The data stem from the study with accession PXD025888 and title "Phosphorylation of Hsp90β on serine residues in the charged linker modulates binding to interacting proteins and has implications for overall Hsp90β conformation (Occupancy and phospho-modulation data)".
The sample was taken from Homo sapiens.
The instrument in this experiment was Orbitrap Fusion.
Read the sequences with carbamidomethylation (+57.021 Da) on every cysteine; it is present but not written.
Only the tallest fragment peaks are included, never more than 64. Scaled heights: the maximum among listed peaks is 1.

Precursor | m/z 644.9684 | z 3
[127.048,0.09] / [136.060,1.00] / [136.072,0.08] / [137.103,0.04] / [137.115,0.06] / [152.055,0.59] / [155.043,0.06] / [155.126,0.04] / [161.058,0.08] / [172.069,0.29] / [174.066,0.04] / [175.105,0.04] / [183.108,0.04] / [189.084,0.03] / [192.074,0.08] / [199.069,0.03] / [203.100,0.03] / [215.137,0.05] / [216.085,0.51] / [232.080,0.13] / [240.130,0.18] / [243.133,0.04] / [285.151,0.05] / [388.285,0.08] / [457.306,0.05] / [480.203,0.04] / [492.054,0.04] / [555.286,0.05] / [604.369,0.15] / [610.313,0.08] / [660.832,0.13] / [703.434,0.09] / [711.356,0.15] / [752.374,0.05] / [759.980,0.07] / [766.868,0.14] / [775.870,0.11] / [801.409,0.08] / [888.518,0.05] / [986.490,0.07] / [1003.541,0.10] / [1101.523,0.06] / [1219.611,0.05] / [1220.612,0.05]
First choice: GNIETTSEDGQVFS[Phospho]PK[Label:13C(6)15N(2)]K[Label:13C(6)15N(2)] (near certain)
Modified residues: phosphorylation on S14, a heavy SILAC label on K16 and a heavy SILAC label on K17
Elemental formula: C66[13C]12H126N17[15N]4O33P
Bonds covered: 8 of 16
Protein match: Zinc finger CCCH domain-containing protein 13 (ZC3H13, Q5T200)
Protein positions: 980-996
Organism: Homo sapiens
Neutral mass: 1931.883 Da
Order not shown by the fragments: G1-N2, E4-E8, G10-Q11, V12-F13, P15-K16
Ion assignments: y1-18 137.115, b2-17 155.043, y1 155.126, b2 172.069, b3 285.151, y3 388.285, y4-98 457.306, y4 555.286, y5-98 604.369, y11-98^2 610.313, y12-98^2 660.832, y6-98 703.434, y13-98^2 711.356, y14-98^2 775.870, y6 801.409, y8-98 888.518, y8 986.490, y9-98 1003.541, y9 1101.523, y11-98 1219.611, y11-98+i 1220.612